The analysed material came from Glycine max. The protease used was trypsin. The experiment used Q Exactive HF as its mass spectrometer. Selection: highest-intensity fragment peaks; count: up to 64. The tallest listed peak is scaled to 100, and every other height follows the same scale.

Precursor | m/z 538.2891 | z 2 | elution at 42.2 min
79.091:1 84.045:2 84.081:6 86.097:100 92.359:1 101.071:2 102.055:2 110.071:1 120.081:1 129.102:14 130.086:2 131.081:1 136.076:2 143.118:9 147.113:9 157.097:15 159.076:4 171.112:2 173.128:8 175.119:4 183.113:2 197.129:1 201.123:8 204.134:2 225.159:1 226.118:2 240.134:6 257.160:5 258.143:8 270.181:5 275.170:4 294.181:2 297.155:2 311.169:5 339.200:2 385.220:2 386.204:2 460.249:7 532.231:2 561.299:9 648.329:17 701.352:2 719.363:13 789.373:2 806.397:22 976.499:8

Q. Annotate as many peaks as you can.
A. immonium Q-NH3 at 84.045 | immonium K-NH3 at 84.081 | immonium L/I at 86.097 | immonium Q at 101.071 | a(2) at 129.102 | y(1)-NH3 at 130.086 | int. SA-CO at 131.081 | int. GL-CO at 143.118 | y(1) at 147.113 | b(2) at 157.097 | int. SA at 159.076 | int. GL at 171.112 | int. LS-CO at 173.128 | int. LS-H2O at 183.113 | int. LS at 201.123 | y(2)-H2O at 257.160 | y(2)-NH3 at 258.143 | b(3) at 270.181 | y(2) at 275.170 | b(4)-H2O at 339.200 | y(3)-H2O at 385.220 | y(3)-NH3 at 386.204 | y(4) at 460.249 | y(5) at 561.299 | y(6) at 648.329 | y(7)-H2O at 701.352 | y(7) at 719.363 | y(8)-NH3 at 789.373 | y(8) at 806.397 | y(10) at 976.499

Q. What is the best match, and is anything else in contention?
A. VGLSASTGQQK
Reliability: almost certain